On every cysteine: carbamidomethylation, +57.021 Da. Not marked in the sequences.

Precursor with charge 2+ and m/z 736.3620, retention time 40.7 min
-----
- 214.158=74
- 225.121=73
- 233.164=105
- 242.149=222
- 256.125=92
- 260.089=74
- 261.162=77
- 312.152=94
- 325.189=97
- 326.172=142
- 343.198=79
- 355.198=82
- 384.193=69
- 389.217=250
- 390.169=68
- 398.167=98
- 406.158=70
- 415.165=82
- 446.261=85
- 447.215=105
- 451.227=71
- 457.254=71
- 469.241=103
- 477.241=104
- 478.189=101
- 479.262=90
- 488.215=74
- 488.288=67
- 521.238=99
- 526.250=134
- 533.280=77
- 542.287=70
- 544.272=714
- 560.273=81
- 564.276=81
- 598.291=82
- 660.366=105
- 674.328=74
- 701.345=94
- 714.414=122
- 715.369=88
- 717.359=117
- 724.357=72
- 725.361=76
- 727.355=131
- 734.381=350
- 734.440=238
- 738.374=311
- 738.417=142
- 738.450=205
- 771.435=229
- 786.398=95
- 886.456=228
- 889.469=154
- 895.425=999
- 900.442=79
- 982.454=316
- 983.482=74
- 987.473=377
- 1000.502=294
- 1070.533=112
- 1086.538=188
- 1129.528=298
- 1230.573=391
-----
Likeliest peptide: QLTFSPSFSSQSR, 99%
Chemical formula: C64H98N18O22
Theoretical neutral mass: 1470.7103 Da
Share of listed intensity explained: 31%
Bond coverage: 6 of 12
Neutral mass: 1470.709 Da
Explained peaks: 214.158 (a2) | 225.121 (b2-NH3) | 242.149 (b2) | 325.189 (b3-H2O) | 326.172 (b3-NH3) | 343.198 (b3) | 477.241 (y4) | 560.273 (b5-NH3) | 564.276 (y5) | 727.355 (precursor-H2O++) | 895.425 (y8) | 982.454 (y9) | 1129.528 (y10) | 1230.573 (y11)

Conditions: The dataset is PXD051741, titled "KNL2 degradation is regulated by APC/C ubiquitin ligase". organism=Arabidopsis thaliana. Experimental condition: extract: IgG bead affinity purification, in-gel tryptic digest. The digesting enzyme was trypsin. The instrument used was maXis.